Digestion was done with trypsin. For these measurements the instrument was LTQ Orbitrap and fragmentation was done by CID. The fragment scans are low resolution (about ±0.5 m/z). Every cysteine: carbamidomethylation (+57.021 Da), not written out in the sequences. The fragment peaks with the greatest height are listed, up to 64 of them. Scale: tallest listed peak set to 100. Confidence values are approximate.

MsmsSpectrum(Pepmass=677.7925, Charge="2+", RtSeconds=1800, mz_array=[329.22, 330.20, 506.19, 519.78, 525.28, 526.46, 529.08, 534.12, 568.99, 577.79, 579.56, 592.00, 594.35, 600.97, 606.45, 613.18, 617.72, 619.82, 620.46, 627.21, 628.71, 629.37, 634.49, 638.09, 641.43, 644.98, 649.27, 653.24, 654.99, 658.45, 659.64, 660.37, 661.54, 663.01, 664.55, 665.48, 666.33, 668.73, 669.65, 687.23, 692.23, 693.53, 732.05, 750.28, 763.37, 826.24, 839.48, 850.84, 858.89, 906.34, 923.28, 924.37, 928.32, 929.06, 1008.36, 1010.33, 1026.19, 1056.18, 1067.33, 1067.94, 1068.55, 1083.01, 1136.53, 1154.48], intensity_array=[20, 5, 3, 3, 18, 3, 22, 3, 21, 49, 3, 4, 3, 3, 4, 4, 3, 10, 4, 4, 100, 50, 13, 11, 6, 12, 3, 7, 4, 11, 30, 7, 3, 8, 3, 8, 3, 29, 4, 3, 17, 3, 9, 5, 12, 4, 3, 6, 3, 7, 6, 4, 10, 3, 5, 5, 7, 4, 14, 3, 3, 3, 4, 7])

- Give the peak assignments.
  329.22: y3 +GPR | 525.28: y5 +PV | 692.23: y6 +S[Phospho] | 763.37: y7 +A | 923.28: y8 +C | 1010.33: y9 +S | 1067.33: y10 +G | 1154.48: y11 +S | 577.79: y11 2+ | 634.49: y12 2+ +L | 1026.19: b10 | 594.35: y6-H3PO4 | 665.48: y7-H3PO4 | 906.34: y8-NH3 | 1136.53: y11-H2O | 732.05: b8-H3PO4 | 928.32: b10-H3PO4 | 1008.36: b10-H2O | 628.71: precursor-H3PO4 2+ | 668.73: precursor-H2O 2+ | 526.46: y5 M+1 | 666.33: y7-H3PO4 M+1 | 924.37: y8 M+1

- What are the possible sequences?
  SLSGSCAS[Phospho]PVGPR
Confidence: very high, 99%

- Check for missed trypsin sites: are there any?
  No missed cleavages.

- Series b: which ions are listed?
  b10.

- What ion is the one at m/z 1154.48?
  m/z 1154.48 is due to y11, that is, the last 11 residues (SGSCASPVGPR), charge 1+.

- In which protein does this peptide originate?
  ribonuclease III (Dicer1, F8VQ54), residues 1612 to 1624.